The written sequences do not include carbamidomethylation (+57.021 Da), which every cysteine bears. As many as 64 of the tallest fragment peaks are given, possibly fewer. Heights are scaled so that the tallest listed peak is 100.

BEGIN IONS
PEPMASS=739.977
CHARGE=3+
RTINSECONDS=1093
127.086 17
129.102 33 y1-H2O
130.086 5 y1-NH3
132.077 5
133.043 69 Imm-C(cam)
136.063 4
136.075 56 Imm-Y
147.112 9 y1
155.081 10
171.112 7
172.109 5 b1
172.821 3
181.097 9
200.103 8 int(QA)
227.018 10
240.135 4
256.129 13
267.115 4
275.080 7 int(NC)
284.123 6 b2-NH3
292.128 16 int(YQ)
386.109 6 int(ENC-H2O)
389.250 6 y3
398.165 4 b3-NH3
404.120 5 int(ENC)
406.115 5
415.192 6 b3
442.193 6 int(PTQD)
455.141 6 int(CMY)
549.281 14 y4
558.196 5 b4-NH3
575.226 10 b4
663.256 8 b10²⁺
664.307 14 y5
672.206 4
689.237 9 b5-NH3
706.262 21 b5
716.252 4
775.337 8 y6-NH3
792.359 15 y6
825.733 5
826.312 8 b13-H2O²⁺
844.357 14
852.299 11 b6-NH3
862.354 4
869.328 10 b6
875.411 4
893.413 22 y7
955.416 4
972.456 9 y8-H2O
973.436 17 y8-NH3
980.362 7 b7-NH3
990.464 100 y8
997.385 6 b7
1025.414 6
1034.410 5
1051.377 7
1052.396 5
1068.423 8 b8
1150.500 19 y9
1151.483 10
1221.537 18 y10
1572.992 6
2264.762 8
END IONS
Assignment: [Carbamyl]-KENCMYQACPTQDCNKK
Confidence: strong
PTMs: carbamylation on the N-terminus
Calculated mass: 2216.9071 Da
Bond coverage: 14 of 16
Organism: Homo sapiens
Order not fixed by the main ion series: E2-N3, N15-K16

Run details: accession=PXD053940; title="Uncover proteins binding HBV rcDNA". The analysed material came from Homo sapiens. Experimental condition: strain: HepG2-NTCP-K7; material: cell extract; time: 5 min; extract: streptavidin bead pull-down, urea elution. Protein cleavage by trypsin. Instrument: Orbitrap Exploris 480 (fragmentation by HCD).